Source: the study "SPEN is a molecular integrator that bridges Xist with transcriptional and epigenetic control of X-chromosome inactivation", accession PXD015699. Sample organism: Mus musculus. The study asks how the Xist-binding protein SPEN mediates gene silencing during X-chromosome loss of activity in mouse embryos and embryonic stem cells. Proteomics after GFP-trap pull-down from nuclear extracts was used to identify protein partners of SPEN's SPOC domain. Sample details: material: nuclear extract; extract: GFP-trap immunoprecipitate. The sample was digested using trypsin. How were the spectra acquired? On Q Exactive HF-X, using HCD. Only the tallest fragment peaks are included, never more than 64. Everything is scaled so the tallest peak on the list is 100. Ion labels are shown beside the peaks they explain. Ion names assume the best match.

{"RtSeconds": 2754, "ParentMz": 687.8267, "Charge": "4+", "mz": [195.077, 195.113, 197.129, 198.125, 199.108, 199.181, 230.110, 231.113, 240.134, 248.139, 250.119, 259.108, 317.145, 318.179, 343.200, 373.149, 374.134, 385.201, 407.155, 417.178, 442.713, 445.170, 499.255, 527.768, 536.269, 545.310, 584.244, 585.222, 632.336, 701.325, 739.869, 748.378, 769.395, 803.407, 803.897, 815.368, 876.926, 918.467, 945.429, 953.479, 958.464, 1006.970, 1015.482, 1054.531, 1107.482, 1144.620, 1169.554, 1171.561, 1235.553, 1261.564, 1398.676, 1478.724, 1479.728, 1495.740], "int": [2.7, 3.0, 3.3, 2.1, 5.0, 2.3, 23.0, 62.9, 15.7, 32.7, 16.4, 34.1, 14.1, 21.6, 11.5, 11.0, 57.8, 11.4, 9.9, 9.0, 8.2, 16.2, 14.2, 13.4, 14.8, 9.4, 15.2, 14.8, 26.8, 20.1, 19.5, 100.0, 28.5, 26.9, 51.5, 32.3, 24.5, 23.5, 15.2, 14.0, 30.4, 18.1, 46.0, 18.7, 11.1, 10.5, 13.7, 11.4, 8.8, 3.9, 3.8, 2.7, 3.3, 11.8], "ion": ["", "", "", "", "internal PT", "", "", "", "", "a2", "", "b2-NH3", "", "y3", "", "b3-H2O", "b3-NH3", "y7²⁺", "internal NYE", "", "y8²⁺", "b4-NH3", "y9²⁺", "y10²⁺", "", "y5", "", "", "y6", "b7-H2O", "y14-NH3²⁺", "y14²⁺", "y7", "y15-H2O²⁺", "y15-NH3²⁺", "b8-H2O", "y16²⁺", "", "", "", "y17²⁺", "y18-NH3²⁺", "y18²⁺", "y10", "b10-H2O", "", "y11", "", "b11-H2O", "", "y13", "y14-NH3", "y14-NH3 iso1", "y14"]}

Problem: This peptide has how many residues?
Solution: A total of 25 residues.

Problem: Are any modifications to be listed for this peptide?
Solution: Modifications to report: none.

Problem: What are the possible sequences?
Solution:
1. QFDAGTVNYEQPTKDGIDHSNIGNK	99%

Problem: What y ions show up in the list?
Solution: y3, y5, y6, y7, y8, y9, y10, y11, y13, y14, y16, y17 and y18.

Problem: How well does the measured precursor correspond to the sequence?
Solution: The calculated value is m/z 687.8270, and the resulting error is -0.4 ppm.

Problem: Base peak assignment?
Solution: Ion y14²⁺ is the peak at m/z 748.378: the last 14 residues (PTKDGIDHSNIGNK), charge 2+.

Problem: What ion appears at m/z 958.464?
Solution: The annotation at m/z 958.464 is y17²⁺, which stands for the last 17 residues (YEQPTKDGIDHSNIGNK), charge 2+.